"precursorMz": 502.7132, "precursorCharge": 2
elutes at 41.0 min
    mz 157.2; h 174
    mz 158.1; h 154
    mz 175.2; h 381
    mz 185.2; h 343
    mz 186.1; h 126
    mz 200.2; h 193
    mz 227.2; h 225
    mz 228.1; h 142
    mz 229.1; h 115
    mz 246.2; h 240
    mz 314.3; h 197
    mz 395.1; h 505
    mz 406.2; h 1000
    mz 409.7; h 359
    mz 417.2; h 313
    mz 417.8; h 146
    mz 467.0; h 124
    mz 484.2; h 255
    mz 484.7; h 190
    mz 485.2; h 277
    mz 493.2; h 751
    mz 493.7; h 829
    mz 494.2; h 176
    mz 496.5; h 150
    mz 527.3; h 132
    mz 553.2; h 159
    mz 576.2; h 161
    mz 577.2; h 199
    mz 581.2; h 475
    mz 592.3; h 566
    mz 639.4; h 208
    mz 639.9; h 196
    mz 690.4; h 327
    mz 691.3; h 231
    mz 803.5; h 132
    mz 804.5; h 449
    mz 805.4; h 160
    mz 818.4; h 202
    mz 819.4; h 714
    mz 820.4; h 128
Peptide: EGPEWC(+57.02)AR (prob. 0.99)
PTMs: carbamidomethylation on C6
Chemical formula: C42H61N13O14S
Error: -6.3 ppm
Share of listed intensity explained: 40%
Bonds covered: 5 of 7
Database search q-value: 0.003
Source protein: C2 domain-containing protein (AB1Y20_005432, A0AB34J675)
Residues: 501-508
Taxon: Prymnesium parvum
Neutral mass: 1003.412 Da
Order not shown by the fragments: E1-G2, P3-E4
Matched peaks: 406.2 is y3 | 493.7 is p-H2O++ | 592.3 is y4 | 395.1 is b4-H2O | 581.2 is b5-H2O | 175.2 is y1 | 409.7 is y6++ | 246.2 is y2 | 818.4 is y6 | 157.2 is y1-H2O

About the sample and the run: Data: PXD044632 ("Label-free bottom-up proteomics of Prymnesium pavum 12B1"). The analysed material came from Prymnesium parvum. Conditions of this sample: strain: 12B1; material: lyophilized cell pellet; extract: tryptic peptides (urea/SDS lysate). Proteolytic enzyme: trypsin. Mass spectrometer Orbitrap Fusion, fragmentation CID. Expect fragment mass errors of up to 0.5 m/z.